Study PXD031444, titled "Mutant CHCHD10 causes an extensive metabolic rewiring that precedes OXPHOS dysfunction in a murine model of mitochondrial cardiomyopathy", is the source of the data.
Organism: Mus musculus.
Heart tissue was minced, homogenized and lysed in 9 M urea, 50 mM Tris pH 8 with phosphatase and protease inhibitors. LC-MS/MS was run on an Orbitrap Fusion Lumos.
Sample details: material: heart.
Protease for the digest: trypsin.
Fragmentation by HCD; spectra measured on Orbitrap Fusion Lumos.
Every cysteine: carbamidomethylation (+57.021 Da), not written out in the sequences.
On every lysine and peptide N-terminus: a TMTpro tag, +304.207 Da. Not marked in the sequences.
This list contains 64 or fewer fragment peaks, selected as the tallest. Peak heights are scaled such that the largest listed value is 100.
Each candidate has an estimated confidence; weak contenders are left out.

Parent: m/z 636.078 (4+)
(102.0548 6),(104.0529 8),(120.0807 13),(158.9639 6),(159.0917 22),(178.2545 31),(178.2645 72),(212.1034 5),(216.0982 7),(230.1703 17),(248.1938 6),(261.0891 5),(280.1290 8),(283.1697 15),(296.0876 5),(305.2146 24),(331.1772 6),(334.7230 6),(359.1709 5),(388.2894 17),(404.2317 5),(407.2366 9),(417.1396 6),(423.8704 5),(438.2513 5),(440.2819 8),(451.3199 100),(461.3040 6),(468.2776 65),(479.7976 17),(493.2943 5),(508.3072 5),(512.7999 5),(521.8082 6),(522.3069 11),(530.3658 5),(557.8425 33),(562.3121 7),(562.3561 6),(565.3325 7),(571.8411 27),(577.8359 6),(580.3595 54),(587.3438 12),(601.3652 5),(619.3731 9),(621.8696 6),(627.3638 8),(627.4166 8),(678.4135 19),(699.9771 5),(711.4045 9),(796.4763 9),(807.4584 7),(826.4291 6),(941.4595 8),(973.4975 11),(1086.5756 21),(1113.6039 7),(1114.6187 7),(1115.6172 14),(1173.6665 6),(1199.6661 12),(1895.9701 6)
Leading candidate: YPIEHGVVTNWDDMEK (confidence 99%)
Mods: only the fixed ones | Molecular formula: C102[13C]14H175N23[15N]4O34S | Intensity explained: 42% | Cleavages seen: 10 of 15 | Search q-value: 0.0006 | Source protein: Beta-actin-like protein 2 (Actbl2, Q8BFZ3) | Location: 70-85 | Taxon: Mus musculus | Neutral mass: 2540.283 Da
Fragment assignments: 451.3199 (y1 +K), 580.3595 (y2 +E), 711.4045 (y3 +M), 826.4291 (y4 +D), 941.4595 (y5 +D), 468.2776 (b1 +Y), 565.3325 (b2 +P), 678.4135 (b3 +I), 807.4584 (b4 +E), 1199.6661 (b8), 562.3561 (y2-H2O), 440.2819 (a1), 417.1396 (internal WDD), 102.0548 (E immonium), 104.0529 (M immonium), 159.0917 (W immonium), 305.2146 (whole tag)